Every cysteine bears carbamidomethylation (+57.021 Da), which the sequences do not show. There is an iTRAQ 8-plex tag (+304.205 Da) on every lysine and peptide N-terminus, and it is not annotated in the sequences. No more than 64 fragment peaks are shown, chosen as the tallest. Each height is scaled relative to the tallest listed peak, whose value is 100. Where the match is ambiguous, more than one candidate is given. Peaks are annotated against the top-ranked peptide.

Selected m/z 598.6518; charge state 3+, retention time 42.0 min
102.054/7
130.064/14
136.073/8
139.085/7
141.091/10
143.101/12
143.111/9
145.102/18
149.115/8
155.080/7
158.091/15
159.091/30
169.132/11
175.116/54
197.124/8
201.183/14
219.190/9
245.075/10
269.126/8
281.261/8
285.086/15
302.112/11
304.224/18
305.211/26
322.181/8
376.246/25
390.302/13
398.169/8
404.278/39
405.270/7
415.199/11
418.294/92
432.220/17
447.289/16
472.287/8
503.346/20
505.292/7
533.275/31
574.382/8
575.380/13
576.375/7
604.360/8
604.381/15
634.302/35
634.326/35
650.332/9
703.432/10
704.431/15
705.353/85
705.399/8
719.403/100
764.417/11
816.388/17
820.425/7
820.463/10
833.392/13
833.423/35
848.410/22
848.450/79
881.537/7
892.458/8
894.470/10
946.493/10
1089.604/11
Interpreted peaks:
ion	m/z
y(1) +R	175.116
y(3) +QE	432.220
y(4) +T	533.275
y(5) +T	634.326
y(6) +A	705.353
y(7) +Q	833.423
y(8) +L	946.493
b(1) +L	418.294
b(2) +W	604.381
b(3) +D	719.403
b(4) +E	848.450
b(6) +LQ	1089.604
y(1)-17	158.091
y(3)-17	415.199
y(7)-17	816.388
a(1)	390.302
a(2)	576.375
int. WD	302.112
immonium W	159.091
tag ion	305.211
Rank 1: LWDELQATTQER [0.99]
PTMs: only the fixed ones | Theoretical neutral mass: 1792.9262 Da | Precursor mass error: +4.1 ppm | Bond coverage: 10 of 11 | Protein: Spectrin beta chain (SPTB, A0ABI8ABE0) | Residues: 1360-1371 | Organism: Felis catus | Residues whose order the peaks leave open: Q10-E11

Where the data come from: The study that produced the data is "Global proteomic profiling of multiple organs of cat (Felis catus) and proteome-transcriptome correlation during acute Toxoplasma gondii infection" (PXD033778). Sample organism: Felis catus. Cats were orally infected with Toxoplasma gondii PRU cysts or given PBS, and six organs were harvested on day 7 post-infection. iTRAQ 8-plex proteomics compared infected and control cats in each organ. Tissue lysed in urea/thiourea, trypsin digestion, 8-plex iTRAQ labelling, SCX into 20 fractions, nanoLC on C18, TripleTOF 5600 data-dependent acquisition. Conditions of this sample: time: 7 days post-infection. The peptides result from digestion with trypsin. Recorded on TripleTOF 5600.